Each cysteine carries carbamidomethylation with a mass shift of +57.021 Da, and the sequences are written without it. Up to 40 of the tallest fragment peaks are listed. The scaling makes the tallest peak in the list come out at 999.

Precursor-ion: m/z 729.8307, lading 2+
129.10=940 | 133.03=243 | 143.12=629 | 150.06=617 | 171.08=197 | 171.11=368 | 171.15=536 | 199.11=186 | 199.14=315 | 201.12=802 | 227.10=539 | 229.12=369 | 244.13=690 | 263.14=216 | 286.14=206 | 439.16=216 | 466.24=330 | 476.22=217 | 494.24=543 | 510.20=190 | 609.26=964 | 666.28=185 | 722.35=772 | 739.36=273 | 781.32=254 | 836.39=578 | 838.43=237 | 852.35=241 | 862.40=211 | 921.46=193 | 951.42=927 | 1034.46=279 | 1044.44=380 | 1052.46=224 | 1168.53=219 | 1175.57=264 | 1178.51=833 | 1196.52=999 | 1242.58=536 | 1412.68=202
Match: VADAHDLNDTSGIM, 99%
Theoretical neutral mass: 1457.6457 Da
Error: +0.8 ppm
Share of listed intensity explained: 60%
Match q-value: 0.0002
Species: Caenorhabditis elegans
Precursor neutral mass: 1457.647 Da
Residues whose order the peaks leave open: V1-A2, A4-H5, S11-G12
Identified fragments: 143.12 is a2, 150.06 is y1, 171.11 is b2, 201.12 is int(DL-CO), 229.12 is int(DL), 263.14 is y2, 286.14 is b3, 439.16 is int(DAHD), 466.24 is a5, 476.22 is b9++, 494.24 is b5, 609.26 is b6, 722.35 is b7, 836.39 is b8, 951.42 is b9, 1034.46 is b10-H2O, 1052.46 is b10, 1168.53 is a12, 1178.51 is b12-H2O, 1196.52 is b12

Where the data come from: The specimen is from Caenorhabditis elegans. The study asks whether the disordered C-terminal domain of the synaptonemal complex protein SYP-4 carries phosphorylation sites that regulate meiotic crossovers in C. elegans. HA-tagged SYP-4 was immunoprecipitated from meiotic nuclei of synchronised young adults (three biological replicates; two trypsin-digested, one chymotrypsin-digested) and analysed for phosphosites. There are no treatment or genotype comparisons. Recorded for this sample: strain: syp-4::ha(ie29); gfp::cosa-1(meIs8); genotype: HA-tagged SYP-4, GFP-tagged COSA-1; material: meiotic nuclei from germline; time: young adult (48 hours after L1); medium: peptone-enriched nematode growth medium with E. coli OP50; treatment: bait: anti-HA antibody (SYP-4::HA); extract: anti-HA immunoprecipitation, in-gel digestion. The peptides come from proteins digested with chymotrypsin.